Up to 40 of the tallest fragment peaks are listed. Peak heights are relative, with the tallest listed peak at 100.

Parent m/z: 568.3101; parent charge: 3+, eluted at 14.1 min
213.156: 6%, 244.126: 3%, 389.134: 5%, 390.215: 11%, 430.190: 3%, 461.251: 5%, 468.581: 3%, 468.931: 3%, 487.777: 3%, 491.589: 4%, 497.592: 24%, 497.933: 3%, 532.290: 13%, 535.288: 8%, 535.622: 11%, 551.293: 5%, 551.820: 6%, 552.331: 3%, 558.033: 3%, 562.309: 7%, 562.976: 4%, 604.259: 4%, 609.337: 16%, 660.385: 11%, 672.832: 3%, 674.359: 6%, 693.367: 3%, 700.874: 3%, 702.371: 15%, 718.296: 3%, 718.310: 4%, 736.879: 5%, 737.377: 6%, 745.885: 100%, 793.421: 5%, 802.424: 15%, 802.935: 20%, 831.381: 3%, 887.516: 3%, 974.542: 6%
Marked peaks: y3 +WGK = 390.215; y4 +A = 461.251; y5 +A = 532.290; y6 +K = 660.385; y8 +NI = 887.516; y9 +S = 974.542; y9^2+ = 487.777; y10^2+ +K = 551.820; y11^2+ +D = 609.337; y13^2+ +GE = 702.371; y13^3+ = 468.581; y14^2+ +S = 745.885; y14^3+ = 497.592; y15^2+ +L = 802.424; y15^3+ = 535.288; b2 +VL = 213.156; y13-18^2+ = 693.367; y14-18^2+ = 736.879; y14-17^2+ = 737.377; y15-18^2+ = 793.421; prec-18^3+ = 562.309; internal SGED = 389.134; y15^3+ isotope = 535.622
Peptide call: VLSGEDKSNIKAAWGK - 99%
Precursor error: +2.0 ppm; Bonds covered: 11 of 15; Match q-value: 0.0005; Order not shown by the fragments: G4-E5, N9-I10, W14-K16

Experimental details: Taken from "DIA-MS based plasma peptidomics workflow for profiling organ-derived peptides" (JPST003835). The sample material stems from Mus musculus. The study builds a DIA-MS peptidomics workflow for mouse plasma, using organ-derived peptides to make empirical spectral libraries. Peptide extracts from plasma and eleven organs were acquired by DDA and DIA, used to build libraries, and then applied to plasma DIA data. Experimental condition: material: plasma; extract: endogenous peptide extract. These are peptides measured without any protease digest. The mass spectrometer used for acquisition was timsTOF HT.